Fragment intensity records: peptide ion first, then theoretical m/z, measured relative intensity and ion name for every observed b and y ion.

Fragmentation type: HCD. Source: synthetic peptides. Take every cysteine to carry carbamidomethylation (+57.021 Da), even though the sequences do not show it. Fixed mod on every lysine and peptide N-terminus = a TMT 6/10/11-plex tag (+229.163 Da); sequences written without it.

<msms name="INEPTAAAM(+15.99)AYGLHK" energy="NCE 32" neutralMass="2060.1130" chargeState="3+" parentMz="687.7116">
<masses>513.335 683.440 376.276 257.171 846.503 342.224 586.340 423.755 855.477 926.514 997.552 917.541 459.274 626.419 784.440 313.713 343.254 532.792 738.398 568.310 457.297 1215.624 639.347 1144.587 603.829 843.430 1064.576 1435.709</masses>
<heights>100.00 87.01 81.01 54.00 35.01 31.01 31.01 29.00 28.00 25.00 24.00 23.00 20.00 18.99 16.00 13.00 12.00 11.00 9.00 8.00 7.00 7.00 5.00 5.00 4.00 4.00 4.00 2.00</heights>
<label>"y2" "y4" "y1" "y2 2+" "y5" "y4 2+" "b3" "y5 2+" "b6" "b7" "b8" "y6" "y6 2+" "y3" "b5" "y3 2+" "b1" "y7 2+" "y12 2+" "y8 2+" "b2" "b10" "y10 2+" "b9" "y9 2+" "b14 2+" "y7" "b12"</label>
</msms>

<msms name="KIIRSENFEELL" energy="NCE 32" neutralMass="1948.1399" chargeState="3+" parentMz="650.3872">
<masses>852.988 788.467 132.102 245.186 909.530 723.945 593.390 485.352 350.760 407.302 587.428</masses>
<heights>100.00 41.99 11.00 11.00 9.00 7.00 3.00 2.00 1.00 1.00 1.00</heights>
<label>"b10 2+" "b9 2+" "y1" "y2" "b11 2+" "b8 2+" "b6 2+" "b4 2+" "b2 2+" "b3 2+" "b1"</label>
</msms>

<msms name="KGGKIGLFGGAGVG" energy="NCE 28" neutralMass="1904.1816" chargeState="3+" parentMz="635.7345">
<masses>866.048 837.537 175.108 671.463 802.019 744.997 773.508 586.410 232.129 294.218 529.868 614.921 564.278 587.428</masses>
<heights>100.00 34.36 18.75 18.75 18.75 15.62 12.50 9.37 6.25 6.25 6.25 6.25 3.12 3.12</heights>
<label>"b12 2+" "b11 2+" "y2" "b7 2+" "b10 2+" "b8 2+" "b9 2+" "b5 2+" "y3" "b1 2+" "b4 2+" "b6 2+" "y7" "b1"</label>
</msms>

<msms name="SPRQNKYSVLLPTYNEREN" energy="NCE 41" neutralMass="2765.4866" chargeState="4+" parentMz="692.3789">
<masses>544.659 710.409 506.965 759.943 1022.454 816.485 473.942 925.401 582.354 824.353 661.290 666.893 418.204 317.202 873.027 547.247 511.731 285.682 133.061 585.361 648.387 1135.538 570.356 614.705 812.458 406.732 444.931 1248.622 349.711 390.577</masses>
<heights>100.00 99.02 85.99 85.01 68.99 62.99 58.01 45.00 39.99 34.01 27.00 22.00 20.00 18.99 16.00 12.00 11.00 8.00 6.00 5.00 5.00 5.00 4.00 4.00 4.00 3.00 3.00 3.00 2.00 2.00</heights>
<label>"b10 3+" "b8 2+" "b9 3+" "b9 2+" "y8" "b10 2+" "b8 3+" "y7" "b11 3+" "y6" "y5" "b7 2+" "y3" "b1" "b11 2+" "y4" "y8 2+" "b3 2+" "y1" "b6 2+" "b13 3+" "y9" "b3" "b12 3+" "b5" "b5 2+" "b7 3+" "y10" "b4 2+" "b6 3+"</label>
</msms>

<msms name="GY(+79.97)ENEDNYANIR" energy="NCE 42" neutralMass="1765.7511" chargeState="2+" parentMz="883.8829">
<masses>750.389 175.119 530.221 773.307 287.192 1017.376 1131.419 288.203 659.264 473.283 865.416 636.346 402.246 902.349 1108.502 994.459 1237.544 1294.483</masses>
<heights>100.00 91.02 38.99 38.99 37.99 37.01 33.01 28.00 25.00 24.00 21.00 18.99 18.01 17.00 12.00 9.00 5.00 4.00</heights>
<label>"y6" "y1" "b2" "b4" "b1" "b6" "b7" "y2" "b3" "y4" "y7" "y5" "y3" "b5" "y9" "y8" "y10" "b8"</label>
</msms>

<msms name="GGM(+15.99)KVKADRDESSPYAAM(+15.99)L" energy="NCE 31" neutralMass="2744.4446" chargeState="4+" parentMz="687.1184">
<masses>799.433 823.112 775.754 279.137 689.049 350.174 872.124 132.102 588.013 721.400 497.637 745.952 421.212 631.027 820.427 1198.646</masses>
<heights>100.00 95.17 56.64 44.58 13.26 10.85 10.85 8.44 8.44 6.02 3.61 3.61 2.41 1.20 1.20 1.20</heights>
<label>"b16 3+" "b17 3+" "b15 3+" "y2" "b13 3+" "y3" "b18 3+" "y1" "b10 3+" "b14 3+" "b8 3+" "b8 2+" "y4" "b11 3+" "y18 3+" "b16 2+"</label>
</msms>

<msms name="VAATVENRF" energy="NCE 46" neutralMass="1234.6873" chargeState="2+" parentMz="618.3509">
<masses>572.361 471.313 329.239 400.276 436.230 671.429 800.472 907.463 322.187 565.273 166.086 664.341 836.426 454.235 765.389</masses>
<heights>100.00 85.99 58.98 58.01 38.99 20.00 10.00 10.00 8.00 8.00 6.00 6.00 5.00 4.00 3.00</heights>
<label>"b4" "b3" "b1" "b2" "y3" "b5" "b6" "y8" "y2" "y4" "y1" "y5" "y7" "y8 2+" "y6"</label>
</msms>

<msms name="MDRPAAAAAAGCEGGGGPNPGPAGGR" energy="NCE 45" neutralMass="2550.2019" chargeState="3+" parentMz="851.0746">
<masses>611.326 476.238 514.273 507.274 542.792 457.252 175.119 471.755 1050.508 440.225 289.162 497.247 361.211 436.237 578.311 822.422 606.821 632.339 229.130 1013.540 360.199 942.503 1084.577 725.369 751.358 993.486 1212.636 232.140 316.673 686.837 879.443 936.465 1179.550 779.869 808.380 1396.602 306.167 871.466 400.718 836.890 1155.614 800.429 1339.581</masses>
<heights>100.00 48.00 40.99 38.99 37.99 37.01 33.01 28.00 27.00 25.00 18.99 18.01 17.00 17.00 17.00 17.00 16.00 14.00 13.00 13.00 11.00 11.00 11.00 9.00 9.00 9.00 9.00 8.00 8.00 8.00 8.00 8.00 8.00 7.00 6.00 6.00 5.00 5.00 4.00 4.00 4.00 3.00 3.00</heights>
<label>"y7" "b2" "y6" "b8 2+" "b9 2+" "y5" "y1" "b7 2+" "y13" "y10 2+" "y3" "y12 2+" "b1" "b6 2+" "b10 2+" "y9" "b11 2+" "b3" "y5 2+" "b8" "y4" "b7" "b9" "y8" "b13 2+" "y12" "b11" "y2" "b3 2+" "b12 2+" "y10" "y11" "y14" "b14 2+" "b15 2+" "y16" "y7 2+" "b6" "b5 2+" "b16 2+" "b10" "b5" "y15"</label>
</msms>

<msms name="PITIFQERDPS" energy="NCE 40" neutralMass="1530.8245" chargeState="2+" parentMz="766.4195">
<masses>541.355 654.439 203.103 665.372 440.307 801.507 474.231 607.858 1092.532 929.566 1058.608 878.400 318.130 991.484 1205.616 603.273 731.332 327.223 713.898</masses>
<heights>100.00 83.98 68.02 62.99 54.98 40.99 37.01 26.00 25.00 20.00 18.01 17.00 14.00 12.00 9.00 8.00 8.00 7.00 4.00</heights>
<label>"b3" "b4" "y2" "b9 2+" "b2" "b5" "y4" "b8 2+" "y9" "b6" "b7" "y7" "y3" "y8" "y10" "y5" "y6" "b1" "b10 2+"</label>
</msms>

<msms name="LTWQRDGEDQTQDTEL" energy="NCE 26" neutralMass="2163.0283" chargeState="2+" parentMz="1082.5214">
<masses>901.929 1016.974 665.833 952.453 1029.568 1330.659 844.416 343.254 834.384 444.302 780.386 1215.632 758.440 1135.475 605.278 608.320 729.862 1458.718 630.381 914.541 1821.789</masses>
<heights>100.00 58.98 28.00 21.00 20.00 18.01 16.00 12.00 10.00 5.00 5.00 5.00 4.00 4.00 3.00 3.00 3.00 3.00 2.00 2.00 2.00</heights>
<label>"b13 2+" "b15 2+" "b9 2+" "b14 2+" "b6" "b9" "b12 2+" "b1" "y7" "b2" "b11 2+" "b8" "b4" "y10" "y5" "b8 2+" "b10 2+" "b10" "b3" "b5" "y15"</label>
</msms>

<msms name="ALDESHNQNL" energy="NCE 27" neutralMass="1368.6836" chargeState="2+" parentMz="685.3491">
<masses>562.780 619.802 498.751 882.452 529.318 658.361 441.730 488.246 745.393 996.495 374.203 712.337 625.305 841.380 246.145 301.207 414.291</masses>
<heights>100.00 96.00 37.01 20.00 14.00 14.00 10.00 10.00 10.00 10.00 8.00 7.00 5.00 4.00 2.00 2.00 2.00</heights>
<label>"b8 2+" "b9 2+" "b7 2+" "b6" "b3" "b4" "b6 2+" "y4" "b5" "b7" "y3" "y6" "y5" "y7" "y2" "b1" "b2"</label>
</msms>

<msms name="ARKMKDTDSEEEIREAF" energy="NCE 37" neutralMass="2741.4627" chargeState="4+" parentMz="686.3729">
<masses>473.307 545.327 703.380 635.351 1109.511 166.086 617.352 660.366 1325.586 764.394 741.075 522.267 1054.567 709.449 817.487 893.436 237.123 574.338 506.985 434.960</masses>
<heights>100.00 95.02 48.00 33.01 33.01 27.00 18.99 16.00 16.00 10.00 9.00 8.00 8.00 7.00 7.00 7.00 5.00 5.00 4.00 3.00</heights>
<label>"b4 2+" "b8 3+" "b12 3+" "y5" "y9" "y1" "b10 3+" "b11 3+" "y11" "y6" "b13 3+" "y4" "b12 2+" "b6 2+" "b8 2+" "y7" "y2" "b9 3+" "b7 3+" "b5 3+"</label>
</msms>